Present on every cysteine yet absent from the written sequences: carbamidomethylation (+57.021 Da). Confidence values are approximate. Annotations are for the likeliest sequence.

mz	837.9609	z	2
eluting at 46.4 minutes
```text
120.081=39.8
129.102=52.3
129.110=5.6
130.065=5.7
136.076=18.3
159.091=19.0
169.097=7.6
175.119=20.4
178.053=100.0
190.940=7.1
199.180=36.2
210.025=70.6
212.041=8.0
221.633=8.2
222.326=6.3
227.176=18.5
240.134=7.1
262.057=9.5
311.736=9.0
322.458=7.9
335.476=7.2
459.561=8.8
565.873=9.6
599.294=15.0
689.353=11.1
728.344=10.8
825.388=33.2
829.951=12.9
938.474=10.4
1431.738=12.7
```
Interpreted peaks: {"120.08": "imm F", "199.18": "a2", "825.39": "y6", "175.12": "y1", "159.09": "imm W", "227.18": "b2", "136.08": "imm Y", "599.29": "y4", "689.35": "y10++", "728.34": "y5", "938.47": "y7", "169.10": "internal AP"}
Match: IIAPWRIPEFYNR [near certain]
Mods: none; Molecular formula: C81H119N21O18; Precursor mass error: +1.8 ppm; Matched intensity: 41%; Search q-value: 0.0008; Source protein: Argininosuccinate synthase (ASSY, B5XAP9); Position in protein: 140-152; Taxon: Salmo salar; Measured neutral mass: 1673.907 Da; Residues whose order the peaks leave open: P4-R6, F10-N12

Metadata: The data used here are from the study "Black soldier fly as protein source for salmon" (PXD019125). The specimen is from Salmo salar. The study tested how diets with graded levels of black soldier fly larvae meal or paste, replacing part of the protein of a fishmeal and plant protein control diet, affect gut health, immune response and the skin mucus proteome of pre-smolt Atlantic salmon. Seven diets (two controls, three larvae meal levels, two larvae paste levels) were fed to triplicate tanks for seven weeks, and skin mucus from three fish per diet was analysed by label-free proteomics. The sample: material: skin mucus; time: 7 weeks of feeding. Protease used: trypsin. These are HCD spectra acquired on Q Exactive.